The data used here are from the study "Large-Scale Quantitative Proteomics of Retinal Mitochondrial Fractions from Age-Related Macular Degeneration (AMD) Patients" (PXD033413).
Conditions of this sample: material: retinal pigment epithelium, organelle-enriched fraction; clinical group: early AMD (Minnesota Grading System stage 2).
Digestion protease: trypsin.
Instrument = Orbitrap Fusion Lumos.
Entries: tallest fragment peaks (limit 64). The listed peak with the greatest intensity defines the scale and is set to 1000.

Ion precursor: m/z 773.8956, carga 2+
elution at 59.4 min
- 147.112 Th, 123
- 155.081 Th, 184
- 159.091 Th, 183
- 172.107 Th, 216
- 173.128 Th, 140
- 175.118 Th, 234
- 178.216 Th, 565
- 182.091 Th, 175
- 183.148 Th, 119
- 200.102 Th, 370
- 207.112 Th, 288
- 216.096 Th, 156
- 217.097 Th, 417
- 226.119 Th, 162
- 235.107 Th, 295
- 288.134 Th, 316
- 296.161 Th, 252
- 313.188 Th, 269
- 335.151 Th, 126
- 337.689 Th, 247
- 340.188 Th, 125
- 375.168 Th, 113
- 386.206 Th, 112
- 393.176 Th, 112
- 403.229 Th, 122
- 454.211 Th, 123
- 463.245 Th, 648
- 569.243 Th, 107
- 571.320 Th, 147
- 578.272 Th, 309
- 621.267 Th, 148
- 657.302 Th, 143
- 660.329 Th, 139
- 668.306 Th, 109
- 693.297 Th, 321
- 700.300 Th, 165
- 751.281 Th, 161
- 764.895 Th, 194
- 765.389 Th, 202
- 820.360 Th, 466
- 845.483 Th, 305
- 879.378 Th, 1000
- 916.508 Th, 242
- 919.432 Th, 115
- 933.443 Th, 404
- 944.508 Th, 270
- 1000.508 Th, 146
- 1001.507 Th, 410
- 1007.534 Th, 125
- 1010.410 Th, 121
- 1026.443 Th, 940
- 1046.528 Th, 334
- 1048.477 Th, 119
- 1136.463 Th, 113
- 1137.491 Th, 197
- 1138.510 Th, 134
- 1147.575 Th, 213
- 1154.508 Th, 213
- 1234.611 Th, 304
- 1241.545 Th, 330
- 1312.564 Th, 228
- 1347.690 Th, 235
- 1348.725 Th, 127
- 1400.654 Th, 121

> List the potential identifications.
QALSTLLC(cam)EQQQK [secure, 99%]

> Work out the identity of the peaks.
820.360,y(6)
933.443,y(7)
200.102,b(2)
1046.528,y(8)
1234.611,y(10)
313.188,b(3)
296.161,b(3)-NH3
1347.690,y(11)
172.107,a(2)
1147.575,y(9)
765.389,precursor-NH3^2+
764.895,precursor-H2O^2+
182.091,b(2)-H2O
660.329,y(5)
147.112,y(1)
403.229,y(3)
386.206,y(3)-NH3
Likely also present: FSASQFWDDC(cam)RK/2 at m/z 773.84, with b(2) 235.107, b(4) 393.176, y(3) 463.245, y(4) 578.272, b(6) 668.306, y(5) 693.297, y(6) 879.378, y(7) 1026.443, y(8) 1154.508, y(10) 1312.564